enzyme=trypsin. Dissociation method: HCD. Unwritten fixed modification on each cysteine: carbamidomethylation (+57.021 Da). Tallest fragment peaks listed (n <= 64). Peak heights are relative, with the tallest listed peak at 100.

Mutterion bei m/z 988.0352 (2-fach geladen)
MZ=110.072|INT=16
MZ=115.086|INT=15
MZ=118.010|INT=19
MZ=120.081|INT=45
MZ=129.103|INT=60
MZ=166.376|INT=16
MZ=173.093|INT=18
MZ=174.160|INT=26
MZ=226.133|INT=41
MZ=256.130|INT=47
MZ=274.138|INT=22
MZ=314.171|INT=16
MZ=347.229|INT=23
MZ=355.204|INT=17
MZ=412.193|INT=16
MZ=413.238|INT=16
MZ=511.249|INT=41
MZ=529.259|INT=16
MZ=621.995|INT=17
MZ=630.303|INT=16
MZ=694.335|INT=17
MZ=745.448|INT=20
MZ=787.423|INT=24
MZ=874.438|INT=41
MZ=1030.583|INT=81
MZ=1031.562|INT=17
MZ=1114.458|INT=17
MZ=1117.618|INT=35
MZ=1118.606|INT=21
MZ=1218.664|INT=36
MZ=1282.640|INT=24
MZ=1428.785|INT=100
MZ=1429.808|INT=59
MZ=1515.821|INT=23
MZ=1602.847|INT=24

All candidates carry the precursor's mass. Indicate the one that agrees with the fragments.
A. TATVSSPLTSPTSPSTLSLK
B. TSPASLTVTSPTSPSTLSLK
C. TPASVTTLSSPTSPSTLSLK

Choice A, TATVSSPLTSPTSPSTLSLK.

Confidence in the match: very high
Ions assigned: 129.103 is y1-H2O | 173.093 is b2 | 256.130 is b3-H2O | 274.138 is b3 | 347.229 is y3 | 355.204 is b4-H2O | 529.259 is b6-H2O | 745.448 is y7 | 1030.583 is y10 | 1117.618 is y11 | 1218.664 is y12 | 1428.785 is y14 | 1515.821 is y15 | 1602.847 is y16